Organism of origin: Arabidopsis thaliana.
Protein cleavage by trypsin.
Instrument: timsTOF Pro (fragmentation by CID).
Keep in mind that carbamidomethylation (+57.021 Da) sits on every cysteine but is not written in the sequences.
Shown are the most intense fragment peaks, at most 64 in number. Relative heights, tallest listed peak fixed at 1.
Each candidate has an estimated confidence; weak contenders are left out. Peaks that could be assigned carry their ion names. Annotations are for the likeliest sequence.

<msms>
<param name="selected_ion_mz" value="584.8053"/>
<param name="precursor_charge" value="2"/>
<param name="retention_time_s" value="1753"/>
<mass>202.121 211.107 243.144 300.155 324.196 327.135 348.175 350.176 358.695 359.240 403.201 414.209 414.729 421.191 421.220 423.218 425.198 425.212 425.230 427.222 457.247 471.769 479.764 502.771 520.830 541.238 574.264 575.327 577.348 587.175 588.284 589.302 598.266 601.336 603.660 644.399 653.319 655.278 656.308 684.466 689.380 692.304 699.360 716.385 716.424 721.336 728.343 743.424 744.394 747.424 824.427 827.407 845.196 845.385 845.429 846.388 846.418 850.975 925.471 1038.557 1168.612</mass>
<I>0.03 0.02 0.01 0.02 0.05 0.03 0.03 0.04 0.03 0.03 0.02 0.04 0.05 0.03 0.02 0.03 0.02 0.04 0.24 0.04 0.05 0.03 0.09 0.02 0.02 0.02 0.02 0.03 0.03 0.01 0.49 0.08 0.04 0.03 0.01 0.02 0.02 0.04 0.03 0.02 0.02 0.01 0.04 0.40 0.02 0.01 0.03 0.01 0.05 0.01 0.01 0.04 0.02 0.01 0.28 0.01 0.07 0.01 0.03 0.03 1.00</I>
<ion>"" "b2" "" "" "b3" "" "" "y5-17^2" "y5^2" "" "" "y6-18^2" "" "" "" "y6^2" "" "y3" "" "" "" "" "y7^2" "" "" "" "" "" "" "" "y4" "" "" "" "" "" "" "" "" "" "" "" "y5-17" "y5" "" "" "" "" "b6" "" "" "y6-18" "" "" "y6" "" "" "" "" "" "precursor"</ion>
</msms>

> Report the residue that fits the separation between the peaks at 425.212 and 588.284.
The two peaks differ by 163.072; this matches tyrosine (Y), residue mass 163.063.

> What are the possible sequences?
[-17.0265]-QVIEKYYSR
Match confidence: 99%